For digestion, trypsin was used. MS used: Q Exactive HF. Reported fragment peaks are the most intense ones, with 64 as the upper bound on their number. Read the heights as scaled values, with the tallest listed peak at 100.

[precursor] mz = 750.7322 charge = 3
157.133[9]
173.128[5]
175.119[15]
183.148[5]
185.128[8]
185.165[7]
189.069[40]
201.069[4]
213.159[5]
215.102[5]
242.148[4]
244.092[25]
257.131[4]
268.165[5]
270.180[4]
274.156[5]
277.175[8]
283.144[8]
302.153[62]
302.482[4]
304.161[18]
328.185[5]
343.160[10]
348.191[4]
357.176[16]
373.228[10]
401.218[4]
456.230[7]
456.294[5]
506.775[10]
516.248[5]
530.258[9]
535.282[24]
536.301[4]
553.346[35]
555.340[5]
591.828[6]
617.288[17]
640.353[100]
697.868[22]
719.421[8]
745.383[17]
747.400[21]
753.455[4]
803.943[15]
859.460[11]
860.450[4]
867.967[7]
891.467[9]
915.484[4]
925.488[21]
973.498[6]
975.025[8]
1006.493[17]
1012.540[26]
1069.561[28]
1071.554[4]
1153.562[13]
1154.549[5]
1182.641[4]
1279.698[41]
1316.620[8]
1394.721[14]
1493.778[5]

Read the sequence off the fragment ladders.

Precursor m/z 750.7322 at 3+ works out to 2249.175 Da neutral mass.

We read the y series from the C-terminus, starting from water plus a proton (19.018):
y1 175.119: +156.101 = R
y2 304.161: +129.042 = E
y4 530.258: +226.097 = a gap (could be E + P, in either order)
y5 617.288: +87.030 = S
y6 745.383: +128.095 = K
y8 915.484: +170.101 = a gap (could be A + V, or G + L/I, in either order)
y9 1012.540: +97.056 = P
y10 1069.561: +57.021 = G
y11 1182.641: +113.080 = L/I
y12 1279.698: +97.057 = P
y13 1394.721: +115.023 = D
y14 1493.778: +99.057 = V
Taking the last y ion from MH+ leaves 756.40 = a gap of unknown composition

The b-ion series, read from the N-terminus, with a start of 1.007 (one proton):
b2 189.069: +188.062 = a gap (could be G + M, or S + T, in either order)
b3 302.153: +113.084 = L/I
b4 401.218: +99.065 = V
b5 516.248: +115.030 = D

Given the precursor mass, the b ion at 516.248 and the y ion at 1493.778 break bonds that are 241.16 apart: a gap (could be K + L/I, in either order)

From these steps alone: [188.062]LVD[241.16]VDPLGP[170.101]KS[226.097]ER. L = Leu or Ile.

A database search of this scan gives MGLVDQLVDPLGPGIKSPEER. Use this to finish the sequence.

Gap 188.062 -> MG (188.062)
Gap 241.16 -> QL (241.143)
Gap 170.101 -> GI (170.106)
Gap 226.097 -> PE (226.095)
The peptide's calculated mass is 2249.173 Da.

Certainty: 0.99
Fragment matches:
y1+	175.119
int(LV-CO)	185.165
b2+	189.069
int(LV)	213.159
int(VD)	215.102
int(QL)	242.148
int(DQ)	244.092
int(PLG)	268.165
int(GLV)	270.180
a3+	274.156
b3+	302.153
y2+	304.161
int(LVD)	328.185
int(VDQ)	343.160
int(DQL)	357.176
a4+	373.228
b4+	401.218
y9++	506.775
b5+	516.248
y4+	530.258
y10++	535.282
y11++	591.828
y5+	617.288
y12++	640.353
y13++	697.868
y6+	745.383
y14++	747.400
y15++	803.943
y16-NH3++	859.460
y16++	867.967
y8+	915.484
y17++	925.488
y18++	975.025
y9+	1012.540
y10+	1069.561
y11+	1182.641
y12+	1279.698
y13+	1394.721
y14+	1493.778